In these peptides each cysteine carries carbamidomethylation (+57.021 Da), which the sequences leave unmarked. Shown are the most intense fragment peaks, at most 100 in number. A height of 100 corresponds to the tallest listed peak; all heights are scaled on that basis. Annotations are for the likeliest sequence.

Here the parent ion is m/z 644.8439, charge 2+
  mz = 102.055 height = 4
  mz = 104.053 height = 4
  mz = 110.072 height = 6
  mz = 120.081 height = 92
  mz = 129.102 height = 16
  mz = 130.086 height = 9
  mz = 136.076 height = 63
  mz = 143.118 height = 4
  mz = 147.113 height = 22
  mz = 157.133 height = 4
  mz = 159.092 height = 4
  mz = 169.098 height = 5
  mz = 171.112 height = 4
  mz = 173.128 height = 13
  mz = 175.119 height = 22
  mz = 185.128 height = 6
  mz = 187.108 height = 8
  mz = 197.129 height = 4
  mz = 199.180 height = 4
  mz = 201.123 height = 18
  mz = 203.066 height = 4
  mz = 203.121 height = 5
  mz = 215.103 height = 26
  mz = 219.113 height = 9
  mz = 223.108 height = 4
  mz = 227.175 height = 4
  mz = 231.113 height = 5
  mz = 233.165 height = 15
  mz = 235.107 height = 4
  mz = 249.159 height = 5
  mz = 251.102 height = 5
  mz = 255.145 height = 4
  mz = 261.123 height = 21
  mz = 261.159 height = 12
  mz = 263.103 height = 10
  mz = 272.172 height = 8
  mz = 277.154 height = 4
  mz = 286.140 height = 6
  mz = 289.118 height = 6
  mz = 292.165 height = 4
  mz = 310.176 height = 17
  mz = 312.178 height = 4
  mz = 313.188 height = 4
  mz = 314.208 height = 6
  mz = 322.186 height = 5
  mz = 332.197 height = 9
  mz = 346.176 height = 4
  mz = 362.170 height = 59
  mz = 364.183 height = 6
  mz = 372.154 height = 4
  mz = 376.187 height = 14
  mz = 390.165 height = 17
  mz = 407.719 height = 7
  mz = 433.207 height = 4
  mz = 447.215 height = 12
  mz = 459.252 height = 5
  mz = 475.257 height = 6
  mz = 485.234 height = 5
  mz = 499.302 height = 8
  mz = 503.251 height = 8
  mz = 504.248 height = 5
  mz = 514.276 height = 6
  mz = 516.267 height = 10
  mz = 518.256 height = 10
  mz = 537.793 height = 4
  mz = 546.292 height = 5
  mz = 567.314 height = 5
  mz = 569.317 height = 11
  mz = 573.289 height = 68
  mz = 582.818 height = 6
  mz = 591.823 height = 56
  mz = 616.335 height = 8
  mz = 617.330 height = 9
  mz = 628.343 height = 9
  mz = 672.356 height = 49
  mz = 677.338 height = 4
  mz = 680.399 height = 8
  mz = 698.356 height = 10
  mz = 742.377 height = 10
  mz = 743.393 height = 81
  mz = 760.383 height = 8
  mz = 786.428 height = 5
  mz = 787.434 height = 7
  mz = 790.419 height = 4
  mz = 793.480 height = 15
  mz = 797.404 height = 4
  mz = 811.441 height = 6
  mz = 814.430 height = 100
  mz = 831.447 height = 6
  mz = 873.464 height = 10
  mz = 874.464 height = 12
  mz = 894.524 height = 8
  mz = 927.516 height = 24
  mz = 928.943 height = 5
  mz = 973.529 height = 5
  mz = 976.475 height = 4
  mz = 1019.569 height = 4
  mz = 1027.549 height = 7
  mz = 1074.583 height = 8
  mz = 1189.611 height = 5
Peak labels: 175.12: y1 +R, 322.19: y2 +F, 516.27: y4 +GH, 573.29: y5 +G, 672.36: y6 +V, 743.39: y7 +A, 814.43: y8 +A, 407.72: y8^2, 927.52: y9 +L, 1074.58: y10 +F, 537.79: y10^2, 1189.61: y11 +D, 215.10: b2 +VD, 362.17: b3 +F, 475.26: b4 +L, 546.29: b5 +A, 617.33: b6 +A, 797.40: y8-17, 187.11: a2, 143.12: int. AV-28, 157.13: int. LA-28, 171.11: int. AV, 185.13: int. LA, 233.17: int. FL-28, 235.11: int. DF-28, 261.16: int. FL, 263.10: int. DF, 332.20: int. FLA, 376.19: int. DFL, 110.07: imm. H, 120.08: imm. F
Suggested sequence: VDFLAAVGGHFR, probability 99%
Mods: none
Chemical formula: C60H89N17O15
Mass error: +0.7 ppm
Intensity explained: 53%
Organism: Homo sapiens
Neutral mass: 1287.673 Da
Residues the ladder does not order: G9-H10

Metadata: The biological material was derived from Homo sapiens. Conditions of this sample: run type: fraction series; strain: Hep3B; material: cells; health: hepatocellular carcinoma; method: Q Exactive, data-dependent LC-MS/MS; fraction: fraction 18. Method used for fragmentation: HCD.